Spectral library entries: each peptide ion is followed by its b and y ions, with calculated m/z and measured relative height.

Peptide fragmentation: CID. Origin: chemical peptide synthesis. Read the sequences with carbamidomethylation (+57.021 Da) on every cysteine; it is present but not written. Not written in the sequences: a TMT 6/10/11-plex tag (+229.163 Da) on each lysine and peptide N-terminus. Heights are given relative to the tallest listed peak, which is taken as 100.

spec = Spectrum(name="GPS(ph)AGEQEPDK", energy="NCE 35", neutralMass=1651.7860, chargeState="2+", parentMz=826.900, peaks=[(287.192, 10.0, "b1"), (376.276, 94.0, "y1"), (384.244, 3.0, "b2"), (423.232, 2.0, "y5 2+"), (487.753, 4.0, "y6 2+"), (491.303, 4.0, "y2"), (516.264, 3.0, "y7 2+"), (551.243, 8.0, "b3"), (588.355, 100.0, "y3"), (622.280, 6.0, "b4"), (635.282, 6.0, "y9 2+"), (679.301, 10.0, "b5"), (683.808, 7.0, "y10 2+"), (717.398, 18.0, "y4"), (808.344, 83.0, "b6"), (845.457, 17.0, "y5"), (936.403, 11.0, "b7"), (974.499, 9.0, "y6"), (1031.521, 26.0, "y7"), (1065.445, 42.0, "b8"), (1102.558, 56.0, "y8"), (1162.498, 7.0, "b9"), (1269.556, 7.0, "y9"), (1277.525, 45.0, "b10"), (1366.609, 5.0, "y10")])

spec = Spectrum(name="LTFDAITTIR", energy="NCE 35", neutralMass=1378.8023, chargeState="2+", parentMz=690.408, peaks=[(288.203, 1.0, "y2"), (343.254, 20.0, "b1"), (389.251, 3.0, "y3"), (444.302, 9.0, "b2"), (490.298, 5.0, "y4"), (591.370, 5.0, "b3"), (603.382, 4.0, "y5"), (674.420, 100.0, "y6"), (706.397, 90.0, "b4"), (777.434, 22.0, "b5"), (789.446, 8.0, "y7"), (890.518, 20.0, "b6"), (936.515, 12.0, "y8"), (991.566, 8.0, "b7"), (1037.563, 41.0, "y9"), (1092.614, 5.0, "b8"), (1205.698, 4.0, "b9")])

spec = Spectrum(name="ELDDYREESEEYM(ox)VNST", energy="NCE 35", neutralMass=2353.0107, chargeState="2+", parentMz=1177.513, peaks=[(587.324, 42.1, "b3"), (702.351, 100.0, "b4"), (812.862, 10.5, "b11 2+"), (894.394, 15.8, "b12 2+"), (967.912, 36.8, "b13 2+"), (1017.446, 26.3, "b14 2+"), (1021.515, 5.3, "b6"), (1074.468, 42.1, "b15 2+"), (1075.425, 5.3, "y9"), (1117.984, 21.1, "b16 2+"), (1150.558, 15.8, "b7"), (1279.600, 21.1, "b8"), (1495.675, 15.8, "b10"), (1624.718, 21.1, "b11"), (1652.674, 68.4, "y13"), (1767.701, 26.3, "y14"), (1787.781, 10.5, "b12")])